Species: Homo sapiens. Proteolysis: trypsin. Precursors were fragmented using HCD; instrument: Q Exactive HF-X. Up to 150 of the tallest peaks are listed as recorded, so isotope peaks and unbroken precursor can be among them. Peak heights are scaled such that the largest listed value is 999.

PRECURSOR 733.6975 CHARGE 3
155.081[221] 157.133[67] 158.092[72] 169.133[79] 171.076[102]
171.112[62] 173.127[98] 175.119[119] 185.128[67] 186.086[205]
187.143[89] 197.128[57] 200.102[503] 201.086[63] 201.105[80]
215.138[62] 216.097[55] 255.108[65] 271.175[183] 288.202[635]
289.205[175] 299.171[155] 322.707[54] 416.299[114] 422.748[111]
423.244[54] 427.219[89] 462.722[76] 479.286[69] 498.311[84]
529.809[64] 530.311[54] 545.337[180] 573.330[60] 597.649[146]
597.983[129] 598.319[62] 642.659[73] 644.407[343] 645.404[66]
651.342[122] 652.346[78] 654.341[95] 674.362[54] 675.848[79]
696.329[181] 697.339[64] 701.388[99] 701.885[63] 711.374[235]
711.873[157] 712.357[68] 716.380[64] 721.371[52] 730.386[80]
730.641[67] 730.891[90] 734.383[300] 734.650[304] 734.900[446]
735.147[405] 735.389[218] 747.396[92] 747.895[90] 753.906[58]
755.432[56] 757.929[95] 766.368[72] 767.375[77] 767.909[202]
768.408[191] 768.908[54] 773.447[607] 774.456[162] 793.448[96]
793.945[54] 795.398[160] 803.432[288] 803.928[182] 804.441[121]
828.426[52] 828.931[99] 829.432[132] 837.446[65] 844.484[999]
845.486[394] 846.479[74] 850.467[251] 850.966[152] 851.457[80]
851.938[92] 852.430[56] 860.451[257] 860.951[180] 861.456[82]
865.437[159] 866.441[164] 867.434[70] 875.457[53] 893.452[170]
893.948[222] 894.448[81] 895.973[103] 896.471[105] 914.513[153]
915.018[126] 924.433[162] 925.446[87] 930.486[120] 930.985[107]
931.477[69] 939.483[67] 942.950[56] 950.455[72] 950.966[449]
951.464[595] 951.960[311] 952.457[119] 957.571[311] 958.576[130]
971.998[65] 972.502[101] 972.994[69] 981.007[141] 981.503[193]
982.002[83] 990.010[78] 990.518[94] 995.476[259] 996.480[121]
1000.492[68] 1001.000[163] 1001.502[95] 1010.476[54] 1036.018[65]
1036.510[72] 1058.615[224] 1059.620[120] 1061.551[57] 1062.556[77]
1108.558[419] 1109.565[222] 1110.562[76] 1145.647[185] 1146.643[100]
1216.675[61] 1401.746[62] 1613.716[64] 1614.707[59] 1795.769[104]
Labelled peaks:
y(2)+	288.202
y(15)++ M+1	951.464
b(3)+	200.102
y(15)++	950.966
y(15)++ M+2	951.960
y(14)++ M+1	893.948
y(2)-NH3+	271.175
y(2)+ M+1	289.205
y(14)++	893.452
y(7)+ M+1	866.441
y(7)+	865.437
b(4)+	299.171
y(13)++ M+1	829.432
y(5)+	651.342
y(1)+	175.119
y(15)++ M+3	952.457
y(13)++	828.931
y(12)++	747.396
y(12)++ M+1	747.895
y(14)++ M+2	894.448
b(3)+ M+1	201.105
y(5)+ M+1	652.346
y(1)-NH3+	158.092
y(6)+	766.368
y(16)++	1000.492
y(17)++	1036.018
y(9)+	1061.551
Peptide call: GAAVDEYFRQ[Deamidated]PVVDTFDIR (90%)
Elemental formula: C99H147N25O32; Calculated monoisotopic mass: 2198.0644 Da; Precursor error: +2.8 ppm; Matched intensity: 23%; Backbone bonds with an ion: 12 of 18; Protein: Histone-arginine methyltransferase CARM1 (CARM1, Q86X55); Organism: Homo sapiens